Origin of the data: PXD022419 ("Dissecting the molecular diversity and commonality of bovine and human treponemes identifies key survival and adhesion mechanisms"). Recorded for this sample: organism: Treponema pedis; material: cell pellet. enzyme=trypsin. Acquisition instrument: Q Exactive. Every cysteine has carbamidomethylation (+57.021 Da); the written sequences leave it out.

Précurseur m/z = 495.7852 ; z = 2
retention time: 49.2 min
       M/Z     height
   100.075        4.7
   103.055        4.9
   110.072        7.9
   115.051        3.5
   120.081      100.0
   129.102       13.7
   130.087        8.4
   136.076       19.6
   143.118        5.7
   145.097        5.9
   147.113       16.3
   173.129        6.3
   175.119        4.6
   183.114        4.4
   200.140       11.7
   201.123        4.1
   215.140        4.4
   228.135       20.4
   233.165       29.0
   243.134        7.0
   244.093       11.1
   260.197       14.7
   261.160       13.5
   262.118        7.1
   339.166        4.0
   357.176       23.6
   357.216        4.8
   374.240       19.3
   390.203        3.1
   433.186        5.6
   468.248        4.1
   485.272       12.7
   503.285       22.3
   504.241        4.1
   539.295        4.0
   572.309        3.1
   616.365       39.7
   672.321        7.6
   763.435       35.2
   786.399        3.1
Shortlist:
#1 GGLFLENLK (99%)
Theoretical neutral mass: 989.5546 Da
Intensity explained: 80%
Bond coverage: 7 of 8
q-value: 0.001
From protein: Flagellar synthesis regulator FleN (TPE_0146, S5ZJD3)
Residues whose order the peaks leave open: none
Assigned peaks: 115.051 b2, 120.081 imm F, 129.102 y1-18, 130.087 y1-17, 147.113 y1, 200.140 a3, 215.140 LE-28 internal, 228.135 b3, 233.165 LF-28 internal, 243.134 LE internal, 244.093 EN internal, 260.197 y2, 261.160 LF internal, 339.166 LEN-18 internal, 357.176 LEN internal, 357.216 y3-17, 374.240 y3, 390.203 FLE internal, 485.272 y4-18, 503.285 y4, 616.365 y5, 763.435 y6